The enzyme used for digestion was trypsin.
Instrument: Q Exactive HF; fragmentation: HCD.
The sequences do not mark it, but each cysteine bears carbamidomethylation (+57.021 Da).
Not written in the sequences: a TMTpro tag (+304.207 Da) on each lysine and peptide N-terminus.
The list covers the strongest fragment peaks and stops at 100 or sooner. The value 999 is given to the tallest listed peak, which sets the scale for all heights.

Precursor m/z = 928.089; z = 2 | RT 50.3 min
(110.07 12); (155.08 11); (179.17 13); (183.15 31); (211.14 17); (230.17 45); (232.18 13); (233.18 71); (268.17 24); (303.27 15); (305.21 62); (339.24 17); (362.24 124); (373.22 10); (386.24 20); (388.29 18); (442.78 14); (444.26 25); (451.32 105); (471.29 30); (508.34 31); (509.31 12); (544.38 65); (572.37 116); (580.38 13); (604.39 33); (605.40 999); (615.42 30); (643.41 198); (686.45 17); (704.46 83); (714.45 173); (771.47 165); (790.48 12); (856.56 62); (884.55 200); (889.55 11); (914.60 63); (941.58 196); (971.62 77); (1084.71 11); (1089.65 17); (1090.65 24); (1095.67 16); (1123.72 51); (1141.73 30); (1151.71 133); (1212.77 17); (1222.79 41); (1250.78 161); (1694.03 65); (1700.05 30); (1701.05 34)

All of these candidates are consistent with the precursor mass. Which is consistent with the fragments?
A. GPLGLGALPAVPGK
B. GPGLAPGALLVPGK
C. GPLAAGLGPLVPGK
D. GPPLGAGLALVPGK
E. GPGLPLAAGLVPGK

Answer: C
Matched fragment ions of the b and y series: 8 for A, 7 for B, 18 for C, 7 for D and 7 for E.

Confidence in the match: 99%
Matched peaks:
- 155.08: internal GP
- 183.15: internal PL-CO
- 211.14: internal PL
- 268.17: internal LGP
- 305.21: intact tag
- 362.24: b1
- 451.32: y1
- 508.34: y2
- 544.38: a3
- 572.37: b3
- 605.40: y3
- 615.42: a4
- 643.41: b4
- 686.45: y4-H2O
- 704.46: y4
- 714.45: b5
- 771.47: b6
- 856.56: a7
- 884.55: b7
- 914.60: y6
- 941.58: b8
- 971.62: y7
- 1084.71: y8
- 1123.72: a10
- 1141.73: y9
- 1151.71: b10
- 1212.77: y10
- 1222.79: a11
- 1250.78: b11